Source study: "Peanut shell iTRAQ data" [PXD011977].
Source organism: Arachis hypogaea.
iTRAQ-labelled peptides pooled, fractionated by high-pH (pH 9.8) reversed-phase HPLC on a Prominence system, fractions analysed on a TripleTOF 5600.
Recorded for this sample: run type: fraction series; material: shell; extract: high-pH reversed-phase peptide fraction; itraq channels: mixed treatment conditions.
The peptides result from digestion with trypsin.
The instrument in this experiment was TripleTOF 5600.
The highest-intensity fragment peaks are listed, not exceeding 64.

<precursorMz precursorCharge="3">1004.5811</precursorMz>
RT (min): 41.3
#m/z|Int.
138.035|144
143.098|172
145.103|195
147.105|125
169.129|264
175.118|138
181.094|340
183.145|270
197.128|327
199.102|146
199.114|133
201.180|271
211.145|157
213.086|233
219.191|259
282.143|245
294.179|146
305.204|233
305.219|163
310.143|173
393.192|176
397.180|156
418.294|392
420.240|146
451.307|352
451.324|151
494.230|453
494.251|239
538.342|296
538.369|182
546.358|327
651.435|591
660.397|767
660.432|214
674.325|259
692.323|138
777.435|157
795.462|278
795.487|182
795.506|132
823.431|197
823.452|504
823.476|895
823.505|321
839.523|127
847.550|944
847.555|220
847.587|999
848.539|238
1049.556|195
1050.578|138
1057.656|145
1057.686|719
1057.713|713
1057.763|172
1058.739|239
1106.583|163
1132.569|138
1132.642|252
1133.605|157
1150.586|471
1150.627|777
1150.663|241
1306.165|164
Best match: (itraq8)-LQNYPETPPSPDPTLPIPVLSK(itraq8)
How sure: 99%
Matched intensity: 27%
Bonds covered: 11 of 21
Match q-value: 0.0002
Neutral mass: 3010.721 Da
Interpreted peaks:
660.397 b3
1057.686 y7
651.435 y3
823.452 b4
1150.586 b7
418.294 b1
546.358 b2
538.342 y2
795.462 a4
282.143 internal PPS
847.555 y5
1049.556 b6
451.324 y1